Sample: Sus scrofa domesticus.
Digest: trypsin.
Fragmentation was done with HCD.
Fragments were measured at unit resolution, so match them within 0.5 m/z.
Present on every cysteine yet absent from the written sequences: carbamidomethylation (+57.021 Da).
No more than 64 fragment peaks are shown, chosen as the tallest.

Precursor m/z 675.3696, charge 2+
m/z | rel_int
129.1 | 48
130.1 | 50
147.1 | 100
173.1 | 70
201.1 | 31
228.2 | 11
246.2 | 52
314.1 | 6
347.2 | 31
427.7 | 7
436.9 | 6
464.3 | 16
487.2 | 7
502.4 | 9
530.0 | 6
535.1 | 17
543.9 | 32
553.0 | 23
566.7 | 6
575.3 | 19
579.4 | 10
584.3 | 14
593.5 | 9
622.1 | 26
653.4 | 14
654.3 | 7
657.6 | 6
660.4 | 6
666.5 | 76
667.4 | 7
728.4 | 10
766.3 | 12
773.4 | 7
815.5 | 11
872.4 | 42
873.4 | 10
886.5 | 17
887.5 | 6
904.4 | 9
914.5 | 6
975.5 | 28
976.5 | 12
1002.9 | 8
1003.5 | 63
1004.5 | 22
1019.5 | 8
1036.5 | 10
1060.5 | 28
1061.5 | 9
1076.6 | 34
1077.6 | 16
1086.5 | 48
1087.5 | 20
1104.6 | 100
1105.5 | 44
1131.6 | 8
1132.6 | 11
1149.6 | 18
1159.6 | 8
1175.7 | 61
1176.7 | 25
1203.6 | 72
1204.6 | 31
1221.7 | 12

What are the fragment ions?
147.1: y1+, 246.2: y2+, 347.2: y3+, 766.3: y8+, 1036.5: y10+, 1149.6: y11+, 575.3: y11++, 201.1: b2+, 314.1: b3+, 584.3: b5+, 728.4: b7+, 815.5: b8+, 872.4: b9+, 436.9: b9++, 1003.5: b10+, 502.4: b10++, 1104.6: b11+, 553.0: b11++, 1203.6: b12+, 129.1: y1-H2O+, 130.1: y1-NH3+, 228.2: y2-H2O+, 904.4: y9-H2O+, 1019.5: y10-NH3+, 1131.6: y11-H2O+, 1132.6: y11-NH3+, 1086.5: b11-H2O+, 173.1: a2+, 975.5: a10+, 666.5: p-H2O++, 873.4: b9+ isotope, 1004.5: b10+ isotope, 1105.5: b11+ isotope, 1204.6: b12+ isotope

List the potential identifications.
SILNRGSSGMTVK [99%]

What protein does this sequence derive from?
Major seminal plasma glycoprotein PSP-I (P35495), residues 99 to 111 (shared; other genes: 3).

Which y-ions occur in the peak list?
y1, y2, y3, y8, y10 and y11.